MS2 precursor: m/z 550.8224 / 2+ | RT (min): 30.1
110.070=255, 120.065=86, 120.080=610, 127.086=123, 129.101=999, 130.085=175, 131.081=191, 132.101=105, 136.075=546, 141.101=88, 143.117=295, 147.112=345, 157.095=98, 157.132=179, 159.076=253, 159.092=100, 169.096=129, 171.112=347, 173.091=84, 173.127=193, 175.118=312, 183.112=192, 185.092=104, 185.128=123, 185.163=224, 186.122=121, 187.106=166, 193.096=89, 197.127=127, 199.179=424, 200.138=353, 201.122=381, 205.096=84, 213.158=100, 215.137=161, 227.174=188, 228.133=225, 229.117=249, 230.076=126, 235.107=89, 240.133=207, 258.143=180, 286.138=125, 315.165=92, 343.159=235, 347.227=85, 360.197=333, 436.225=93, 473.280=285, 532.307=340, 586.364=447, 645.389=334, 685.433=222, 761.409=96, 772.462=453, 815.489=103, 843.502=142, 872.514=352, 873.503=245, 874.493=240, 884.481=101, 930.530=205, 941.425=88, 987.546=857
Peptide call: IGSASVLLGAGR
Match probability: 99%
Also possible: none in contention
Formula: C47H85N15O15
Calculated monoisotopic mass: 1099.6350 Da
Precursor mass error: -4.3 ppm
Matched intensity: 29%
Backbone bonds with an ion: 9 of 11
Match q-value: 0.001
Neutral mass: 1099.630 Da
Residues the ladder does not order: G9-G11
Fragment matches: a2 at 143.117, b2 at 171.112, y1 at 175.118, b3-H2O at 240.133, b3 at 258.143, y4 at 360.197, y5 at 473.280, y6 at 586.364, y7 at 685.433, y8 at 772.462, y9 at 843.502, y10 at 930.530, y11 at 987.546

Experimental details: The peptides come from proteins digested with trypsin. Acquired on Orbitrap Exploris 480 with HCD.